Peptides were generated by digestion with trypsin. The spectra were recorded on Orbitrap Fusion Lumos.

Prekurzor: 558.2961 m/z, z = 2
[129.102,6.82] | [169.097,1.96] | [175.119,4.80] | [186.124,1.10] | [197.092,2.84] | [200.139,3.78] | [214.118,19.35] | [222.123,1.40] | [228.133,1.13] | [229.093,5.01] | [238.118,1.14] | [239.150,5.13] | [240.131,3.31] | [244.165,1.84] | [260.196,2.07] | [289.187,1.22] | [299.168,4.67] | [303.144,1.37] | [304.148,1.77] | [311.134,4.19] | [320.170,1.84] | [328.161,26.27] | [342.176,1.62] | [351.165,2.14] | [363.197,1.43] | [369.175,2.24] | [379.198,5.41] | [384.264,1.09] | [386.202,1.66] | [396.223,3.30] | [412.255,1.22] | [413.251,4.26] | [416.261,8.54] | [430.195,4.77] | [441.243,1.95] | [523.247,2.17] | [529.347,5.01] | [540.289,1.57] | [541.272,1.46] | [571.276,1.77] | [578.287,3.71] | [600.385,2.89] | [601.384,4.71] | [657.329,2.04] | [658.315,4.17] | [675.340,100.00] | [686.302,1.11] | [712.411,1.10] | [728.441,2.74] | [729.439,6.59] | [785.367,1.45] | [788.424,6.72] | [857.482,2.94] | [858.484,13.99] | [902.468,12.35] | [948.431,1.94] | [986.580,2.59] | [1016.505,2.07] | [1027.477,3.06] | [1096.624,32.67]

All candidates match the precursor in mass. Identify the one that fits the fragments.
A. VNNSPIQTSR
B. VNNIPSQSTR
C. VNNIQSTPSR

It is B, VNNIPSQSTR. Compare the matched b and y ions: 7 for A, 10 for B and 8 for C.

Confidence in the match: 99%
Peak identities: 175.119 -> y1 | 186.124 -> a2 | 197.092 -> b2-NH3 | 200.139 -> int NI-CO | 214.118 -> b2 | 228.133 -> int NI | 229.093 -> int NN | 311.134 -> b3-NH3 | 328.161 -> b3 | 342.176 -> int NNI | 363.197 -> y3 | 386.202 -> y7-NH3^2 | 413.251 -> a4 | 441.243 -> b4 | 578.287 -> y5 | 657.329 -> y6-H2O | 658.315 -> y6-NH3 | 675.340 -> y6 | 788.424 -> y7 | 902.468 -> y8 | 1016.505 -> y9
Likely co-fragmented peptide: QKEQAIGAIR (2+), giving 416.261 -> y4 | 529.347 -> y5 | 600.385 -> y6 | 728.441 -> y7 | 857.482 -> y8